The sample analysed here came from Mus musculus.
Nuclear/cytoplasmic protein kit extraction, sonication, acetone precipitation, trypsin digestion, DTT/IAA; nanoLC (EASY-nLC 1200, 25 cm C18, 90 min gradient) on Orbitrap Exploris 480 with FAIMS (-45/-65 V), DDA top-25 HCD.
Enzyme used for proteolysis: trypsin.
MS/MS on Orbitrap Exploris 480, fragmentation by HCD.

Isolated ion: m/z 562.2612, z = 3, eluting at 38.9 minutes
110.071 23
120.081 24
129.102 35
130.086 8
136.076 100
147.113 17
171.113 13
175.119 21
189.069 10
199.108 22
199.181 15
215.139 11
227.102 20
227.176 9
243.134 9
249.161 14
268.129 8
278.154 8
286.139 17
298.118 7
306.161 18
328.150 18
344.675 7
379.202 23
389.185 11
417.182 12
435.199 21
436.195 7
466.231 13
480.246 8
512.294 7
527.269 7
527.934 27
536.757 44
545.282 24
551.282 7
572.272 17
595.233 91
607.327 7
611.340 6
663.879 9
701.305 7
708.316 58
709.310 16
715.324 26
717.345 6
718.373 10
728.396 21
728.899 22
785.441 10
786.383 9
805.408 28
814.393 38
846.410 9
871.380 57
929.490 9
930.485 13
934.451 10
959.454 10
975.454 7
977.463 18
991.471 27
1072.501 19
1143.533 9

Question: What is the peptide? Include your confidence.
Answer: LKADDDGVYLC[+57.0215]EMR (0.99)

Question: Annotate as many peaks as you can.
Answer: 175.119 = y1 | 306.161 = y2 | 435.199 = y3 | 595.233 = y4 | 298.118 = y4++ | 708.316 = y5 | 871.380 = y6 | 436.195 = y6++ | 715.324 = b7 | 814.393 = b8 | 977.463 = b9 | 959.454 = b9-H2O | 136.076 = Y immonium
Looks chimeric with: TPEIVAPESAHAAFDK [z=3] - 147.113 = y1 | 199.108 = b2 | 328.150 = b3 | 480.246 = y4 | 551.282 = y5 | 611.340 = b6 | 846.410 = y8 | 975.454 = y9 | 1072.501 = y10